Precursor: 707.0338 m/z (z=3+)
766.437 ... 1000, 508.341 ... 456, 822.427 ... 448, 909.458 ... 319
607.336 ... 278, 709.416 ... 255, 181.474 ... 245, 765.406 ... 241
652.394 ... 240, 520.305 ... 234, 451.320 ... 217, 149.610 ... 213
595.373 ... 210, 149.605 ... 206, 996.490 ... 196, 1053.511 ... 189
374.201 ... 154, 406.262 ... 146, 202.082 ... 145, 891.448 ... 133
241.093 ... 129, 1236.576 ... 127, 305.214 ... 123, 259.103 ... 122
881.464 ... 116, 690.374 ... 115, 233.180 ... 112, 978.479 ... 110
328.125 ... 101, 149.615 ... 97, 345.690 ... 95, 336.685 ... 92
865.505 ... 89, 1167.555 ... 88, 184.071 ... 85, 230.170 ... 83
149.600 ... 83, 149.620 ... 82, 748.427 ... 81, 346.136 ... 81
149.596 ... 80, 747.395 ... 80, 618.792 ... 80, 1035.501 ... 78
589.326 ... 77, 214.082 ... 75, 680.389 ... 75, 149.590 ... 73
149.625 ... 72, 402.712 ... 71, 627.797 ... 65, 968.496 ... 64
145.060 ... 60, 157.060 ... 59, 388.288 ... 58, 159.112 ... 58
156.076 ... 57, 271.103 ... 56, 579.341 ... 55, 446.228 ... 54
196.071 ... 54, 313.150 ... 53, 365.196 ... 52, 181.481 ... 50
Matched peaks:
- y_6+, 766.437
- y_2+, 508.341
- b_6+, 822.427
- b_7+, 909.458
- b_3+, 607.336
- y_5+, 709.416
- b_5+, 765.406
- y_4+, 652.394
- b_2+, 520.305
- y_1+, 451.320
- y_3+, 595.373
- b_8+, 996.490
- b_9+, 1053.511
- b_1+, 406.262
- internal NS, 202.082
- b_7-H2O+, 891.448
- internal SGN-H2O, 241.093
- b_11-H2O+, 1236.576
- intact tag, 305.214
- internal SGN, 259.103
- a_7+, 881.464
- b_4-H2O+, 690.374
- b_8-H2O+, 978.479
- y_7+, 865.505
- b_10+, 1167.555
- internal NS-H2O, 184.071
- y_6-H2O+, 748.427
- internal SSGN, 346.136
- b_5-H2O+, 747.395
- b_9-H2O+, 1035.501
- b_3-H2O+, 589.326
- a_8+, 968.496
- internal GS, 145.060
- a_3+, 579.341
Ranking: {"[TMTpro]-TNSTGGSSGNSVGGGSGK[TMTpro]": "99%"}
Mods: a TMTpro tag on the N-terminus and a TMTpro tag on K18; Elemental formula: C72[13C]14H145N23[15N]4O34; Theoretical neutral mass: 2118.0798 Da; Precursor mass error: -0.1 ppm; Explained intensity: 70%; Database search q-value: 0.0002; Protein's organism: Mus musculus; Precursor neutral mass: 2118.080 Da; Stretches of unproven order: T4-G5

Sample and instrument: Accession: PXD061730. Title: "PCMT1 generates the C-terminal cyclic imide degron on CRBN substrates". Species in the dataset: Homo sapiens and Mus musculus. The sample: run type: fraction series; material: hippocampus; tmt channels: wild type and Crbn knockout mice (4 each); fraction: 4. Proteolytic enzyme: trypsin. Peptides were fragmented with HCD and the spectra were recorded on Orbitrap Eclipse.